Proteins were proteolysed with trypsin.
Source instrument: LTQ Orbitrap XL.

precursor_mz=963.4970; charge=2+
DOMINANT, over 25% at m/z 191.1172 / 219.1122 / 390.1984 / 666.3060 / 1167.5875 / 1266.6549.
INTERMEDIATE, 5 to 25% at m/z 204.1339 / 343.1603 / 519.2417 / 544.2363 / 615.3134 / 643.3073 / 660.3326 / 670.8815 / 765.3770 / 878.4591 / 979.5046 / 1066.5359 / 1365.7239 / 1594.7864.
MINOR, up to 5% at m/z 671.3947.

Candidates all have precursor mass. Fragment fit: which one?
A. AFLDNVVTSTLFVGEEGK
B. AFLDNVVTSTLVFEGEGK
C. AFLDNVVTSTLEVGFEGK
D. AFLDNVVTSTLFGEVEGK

The answer is B, AFLDNVVTSTLVFEGEGK.

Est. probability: 99%
Ion assignments: a2 (191.12) | y2 (204.13) | b2 (219.11) | internal LDN (343.16) | y4 (390.20) | y5 (519.24) | b5-NH3 (544.24) | b6-NH3 (643.31) | b6 (660.33) | y6 (666.31) | y7 (765.38) | y8 (878.46) | y9 (979.50) | y10 (1066.54) | y11 (1167.59) | y12 (1266.65) | y13 (1365.72) | y15 (1594.79)